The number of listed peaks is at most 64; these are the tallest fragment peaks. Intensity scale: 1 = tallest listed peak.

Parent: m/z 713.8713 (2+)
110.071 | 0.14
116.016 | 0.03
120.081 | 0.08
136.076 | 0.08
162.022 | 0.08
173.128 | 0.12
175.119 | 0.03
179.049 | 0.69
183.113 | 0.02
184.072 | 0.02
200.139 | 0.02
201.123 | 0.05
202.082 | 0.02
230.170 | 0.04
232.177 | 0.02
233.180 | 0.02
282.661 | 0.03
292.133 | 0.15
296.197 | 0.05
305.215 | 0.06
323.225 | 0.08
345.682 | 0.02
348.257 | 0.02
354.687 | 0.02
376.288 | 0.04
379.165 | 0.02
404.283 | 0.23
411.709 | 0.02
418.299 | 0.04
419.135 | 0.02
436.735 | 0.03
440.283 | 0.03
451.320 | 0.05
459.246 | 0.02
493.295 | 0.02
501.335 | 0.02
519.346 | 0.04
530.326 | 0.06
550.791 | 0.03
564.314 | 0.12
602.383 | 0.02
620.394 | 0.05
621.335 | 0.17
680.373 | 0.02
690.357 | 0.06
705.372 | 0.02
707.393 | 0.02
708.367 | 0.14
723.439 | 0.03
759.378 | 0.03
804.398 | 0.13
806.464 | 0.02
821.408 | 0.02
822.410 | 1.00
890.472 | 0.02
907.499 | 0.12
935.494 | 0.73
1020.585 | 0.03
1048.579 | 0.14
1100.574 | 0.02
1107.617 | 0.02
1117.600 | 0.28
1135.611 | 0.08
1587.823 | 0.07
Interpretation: [TMTpro]-VC[Carbamidomethyl]GSNLLSIC[Carbamidomethyl]
Match probability: 0.99
Theoretical neutral mass: 1425.7281 Da | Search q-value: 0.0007 | Neutral mass: 1425.728 Da | Peptide ends: one end was not made by the enzyme | Residues whose order the peaks leave open: none
Annotation:
int(LS-CO) 173.128
y1 179.049
int(LS-H2O) 183.113
int(SN-H2O) 184.072
int(LS) 201.123
int(SN) 202.082
y2 292.133
cleaved tag 305.215
a1 376.288
y3 379.165
b1 404.283
int(C[Carbamidomethyl]GSN) 419.135
b2 564.314
b3 621.335
a4 680.373
b4-H2O 690.357
b4 708.367
b5-H2O 804.398
b5 822.410
a6 907.499
b6 935.494
a7 1020.585
b7 1048.579
a8 1107.617
b8-H2O 1117.600
b8 1135.611

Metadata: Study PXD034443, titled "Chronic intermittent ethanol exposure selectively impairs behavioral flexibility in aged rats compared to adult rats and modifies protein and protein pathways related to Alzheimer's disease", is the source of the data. The sample is from Rattus norvegicus. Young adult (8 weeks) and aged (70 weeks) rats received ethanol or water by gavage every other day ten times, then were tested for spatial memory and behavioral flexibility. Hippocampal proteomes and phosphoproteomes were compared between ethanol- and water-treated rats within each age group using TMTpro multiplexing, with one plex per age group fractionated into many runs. Sample conditions: material: hippocampus; time: aged (70 weeks old at start); tmt mix: ethanol gavage and water gavage rats; fraction: 8. Protein cleavage by trypsin. Which instrument? Q Exactive HF.